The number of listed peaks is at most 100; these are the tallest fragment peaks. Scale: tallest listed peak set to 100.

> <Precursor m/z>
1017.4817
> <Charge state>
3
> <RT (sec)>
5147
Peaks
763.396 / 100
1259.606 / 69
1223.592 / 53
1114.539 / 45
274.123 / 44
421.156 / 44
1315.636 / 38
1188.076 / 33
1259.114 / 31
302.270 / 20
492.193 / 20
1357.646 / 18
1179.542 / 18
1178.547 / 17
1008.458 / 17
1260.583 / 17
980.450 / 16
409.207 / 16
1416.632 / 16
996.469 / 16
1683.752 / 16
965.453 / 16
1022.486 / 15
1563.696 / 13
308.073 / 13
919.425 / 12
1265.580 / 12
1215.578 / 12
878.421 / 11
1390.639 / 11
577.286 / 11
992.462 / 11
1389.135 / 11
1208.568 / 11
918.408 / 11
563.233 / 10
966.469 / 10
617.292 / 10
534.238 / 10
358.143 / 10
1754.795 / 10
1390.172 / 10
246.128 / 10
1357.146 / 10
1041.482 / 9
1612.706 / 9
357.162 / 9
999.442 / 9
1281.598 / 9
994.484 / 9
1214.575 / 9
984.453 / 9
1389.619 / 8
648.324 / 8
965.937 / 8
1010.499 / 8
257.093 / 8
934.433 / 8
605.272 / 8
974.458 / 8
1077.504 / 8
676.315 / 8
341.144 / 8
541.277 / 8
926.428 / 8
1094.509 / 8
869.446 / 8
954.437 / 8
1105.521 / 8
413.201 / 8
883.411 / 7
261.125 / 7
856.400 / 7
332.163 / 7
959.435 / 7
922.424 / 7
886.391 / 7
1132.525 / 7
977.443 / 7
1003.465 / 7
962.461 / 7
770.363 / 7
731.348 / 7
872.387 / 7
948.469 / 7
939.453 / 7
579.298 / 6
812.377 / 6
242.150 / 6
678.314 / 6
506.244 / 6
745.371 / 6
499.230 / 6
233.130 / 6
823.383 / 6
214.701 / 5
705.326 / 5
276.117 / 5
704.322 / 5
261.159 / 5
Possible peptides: {"IC[+57.0215]M[+15.9949]LAAFGQITQHFTHWNDPSGIFDK": "99%"}
Precursor mass error: +0.6 ppm
Explained intensity: 60%
Cleavages seen: 15 of 25
Observed mass: 3049.423 Da
Residues the ladder does not order: I1-C2, G8-Q9, T11-H13, T15-H16, P20-I23, F24-K26
Ions assigned:
233.130 int. M[+15.9949]L-CO
242.150 int. QI
246.128 a2+
261.125 int. M[+15.9949]L
261.159 int. IF
274.123 b2+
308.073 int. C[+57.0215]M[+15.9949]
332.163 int. M[+15.9949]LA
409.207 y3+
421.156 b3+
492.193 int. C[+57.0215]M[+15.9949]LA
506.244 a4+
534.238 b4+
541.277 b5-CH4SO+
577.286 a5+
605.272 b5+
617.292 int. PSGIFD
648.324 y6-H2O+
676.315 b6+
763.396 y7+
823.383 b7+
878.421 y8+
965.453 y16++
974.458 y9-H2O+
992.462 y9+
1008.458 b9+
1077.504 y18-NH3++
1105.521 y19-H2O++
1114.539 y19++
1178.547 y10+
1179.542 y20-NH3++
1188.076 y20++
1214.575 y21-H2O++
1223.592 y21++
1259.114 y22++
1259.606 y22++ iso1
1315.636 y23++
1389.135 y24++
1416.632 y12+
1563.696 y13+
1683.752 y14-NH3+

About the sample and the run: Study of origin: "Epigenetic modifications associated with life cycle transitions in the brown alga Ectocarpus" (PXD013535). The sample comes from Ectocarpus siliculosus. Sample details: strain: Ec32; material: histones from isolated nuclei; extract: acid-extracted histones, SDS-PAGE gel band, protease digest. Peptides were generated by digestion with trypsin. Peptides were fragmented with HCD and the spectra were recorded on Q Exactive HF-X.